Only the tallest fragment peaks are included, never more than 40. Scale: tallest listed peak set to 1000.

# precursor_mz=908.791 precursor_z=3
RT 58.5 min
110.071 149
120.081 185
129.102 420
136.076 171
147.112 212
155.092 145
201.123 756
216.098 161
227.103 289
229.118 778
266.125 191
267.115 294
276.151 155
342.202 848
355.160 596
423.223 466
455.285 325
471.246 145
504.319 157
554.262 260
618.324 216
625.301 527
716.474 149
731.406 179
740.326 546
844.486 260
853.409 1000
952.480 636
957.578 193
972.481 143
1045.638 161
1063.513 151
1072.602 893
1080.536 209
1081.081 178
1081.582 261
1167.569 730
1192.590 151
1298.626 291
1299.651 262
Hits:
#1 DILLFKNLDPEQMSQVLDAMFEK (prob. 99%)
Modifications: none; Monoisotopic mass: 2723.3550 Da; Intensity explained: 75%; Protein: cAMP-dependent protein kinase type II-beta regulatory subunit (PRKAR2B, P31323); Location: 151-173; Organism: Homo sapiens; Observed mass: 2723.351 Da; Stretches of unproven order: D1-I2, F5-N7, P10-M13, F21-E22
Assigned peaks:
  147.112 y1
  423.223 y3
  554.262 y4
  625.301 y5
  740.326 y6
  853.409 y7
  952.480 y8
  1080.536 y9
  1167.569 y10
  229.118 b2
  342.202 b3
  455.285 b4
  844.486 b7
  957.578 b8
  1072.602 b9
  129.102 y1-H2O
  1063.513 y9-NH3
  201.123 a2
  216.098 int(SQ)
  227.103 int(PE)
  355.160 int(PEQ)
  120.081 immonium F

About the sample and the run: Material from Homo sapiens was analysed. Protein digestion was performed with trypsin. Precursors were fragmented using HCD.